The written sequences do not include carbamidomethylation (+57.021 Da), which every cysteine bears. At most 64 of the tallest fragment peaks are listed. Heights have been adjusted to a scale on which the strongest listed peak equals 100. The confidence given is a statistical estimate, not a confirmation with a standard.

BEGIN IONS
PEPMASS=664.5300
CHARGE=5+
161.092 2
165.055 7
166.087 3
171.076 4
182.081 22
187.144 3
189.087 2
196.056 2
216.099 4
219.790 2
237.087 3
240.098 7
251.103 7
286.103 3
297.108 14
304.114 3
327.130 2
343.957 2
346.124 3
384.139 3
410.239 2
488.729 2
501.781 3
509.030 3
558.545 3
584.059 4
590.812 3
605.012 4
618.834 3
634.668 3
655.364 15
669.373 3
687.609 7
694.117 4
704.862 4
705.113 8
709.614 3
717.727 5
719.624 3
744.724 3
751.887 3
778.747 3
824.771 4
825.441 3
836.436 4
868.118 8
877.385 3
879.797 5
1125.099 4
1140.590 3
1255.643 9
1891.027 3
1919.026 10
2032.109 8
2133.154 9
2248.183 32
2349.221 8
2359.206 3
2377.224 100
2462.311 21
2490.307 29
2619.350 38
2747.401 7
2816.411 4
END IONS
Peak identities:
182.081 → y1
297.108 → y2
384.139 → y3
655.364 → b6
1255.643 → b11
1919.026 → b16
2032.109 → b17
2133.154 → b18
2248.183 → b19
2377.224 → b20
2490.307 → b21
2619.350 → b22
2747.401 → b23
2359.206 → b20-H2O
2816.411 → b24-H2O
1891.027 → a16
2349.221 → a20
2462.311 → a21
161.092 → internal ST-CO
171.076 → internal ST-H2O
189.087 → internal ST
216.099 → internal QS
286.103 → internal TSD-H2O
304.114 → internal TSD
346.124 → internal TDE
Rank 1: LRGRGDQTEIEKRIEHITDEIEQSTSDY
Confidence: very likely, 90%
Alternative assignments: nothing close
Elemental formula: C138H224N42O53
Monoisotopic mass: 3317.6124 Da
Precursor error: +0.4 ppm
Matched intensity: 71%
Neutral mass: 3317.614 Da
Stretches of unproven order: L1-D6, Q7-E11, K12-H16, S24-T25

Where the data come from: Material from Caenorhabditis elegans was analysed. Recorded for this sample: strain: syp-4::ha(ie29); gfp::cosa-1(meIs8); genotype: HA-tagged SYP-4, GFP-tagged COSA-1; material: meiotic nuclei from germline; time: young adult (48 hours after L1); medium: peptone-enriched nematode growth medium with E. coli OP50; treatment: bait: anti-HA antibody (SYP-4::HA); extract: anti-HA immunoprecipitation, in-gel digestion. Protease: chymotrypsin.